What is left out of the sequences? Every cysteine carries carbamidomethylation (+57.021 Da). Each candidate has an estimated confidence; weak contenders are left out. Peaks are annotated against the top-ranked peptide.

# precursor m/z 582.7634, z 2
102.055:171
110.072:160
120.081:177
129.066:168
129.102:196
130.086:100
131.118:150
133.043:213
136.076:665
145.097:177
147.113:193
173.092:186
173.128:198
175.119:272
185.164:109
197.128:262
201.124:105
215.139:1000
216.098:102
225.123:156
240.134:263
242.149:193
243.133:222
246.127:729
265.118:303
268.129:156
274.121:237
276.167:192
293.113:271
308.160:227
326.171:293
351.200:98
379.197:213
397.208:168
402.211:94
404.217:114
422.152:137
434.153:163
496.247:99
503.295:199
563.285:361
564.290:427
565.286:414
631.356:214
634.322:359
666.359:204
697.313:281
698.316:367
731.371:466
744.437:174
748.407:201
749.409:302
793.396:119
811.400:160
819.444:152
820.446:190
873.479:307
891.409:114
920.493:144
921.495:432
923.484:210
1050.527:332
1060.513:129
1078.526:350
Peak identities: 147.11 [y1 +K], 634.32 [y6], 731.37 [y7 +P], 891.41 [y8 +C], 274.12 [b2 +CL], 434.15 [b3 +C], 129.10 [y1-H2O], 130.09 [y1-NH3], 133.04 [a1], 246.13 [a2], 120.08 [imm. F]
Sequence: CLCPPDFAGK
Reliability: 90%
Calculated monoisotopic mass: 1163.5104 Da | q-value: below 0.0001 | Protein match: Latent-transforming growth factor beta-binding protein 4 (LTBP4, Q8N2S1) | Protein's organism: Homo sapiens | Order not fixed by the main ion series: C1-L2, P5-G9
Probable co-eluting peptide: YEELQVTAGR (2+, m/z 583.30): 175.12 [y1], 293.11 [b2], 503.30 [y5], 631.36 [y6], 744.44 [y7], 873.48 [y8]

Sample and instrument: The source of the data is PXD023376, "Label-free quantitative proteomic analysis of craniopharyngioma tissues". Taxonomy: Homo sapiens. Label-free proteomic comparison of the two craniopharyngioma subtypes, adamantinomatous (ACP) and papillary (PCP), using frozen tumor tissue. Six ACP and six PCP tumors were each analysed by single-run LC-MS/MS to find subtype-associated protein changes. Frozen tumor tissue digested with trypsin; label-free nanoLC-MS/MS on Ultimate 3000 RSLC with EASY-Spray C18 50 cm column coupled to Q Exactive Plus, data-dependent top-15 HCD acquisition. The sample: material: tumor tissue; clinical group: adamantinomatous craniopharyngioma. The protease here was trypsin. Mass spectrometer Q Exactive Plus, fragmentation HCD.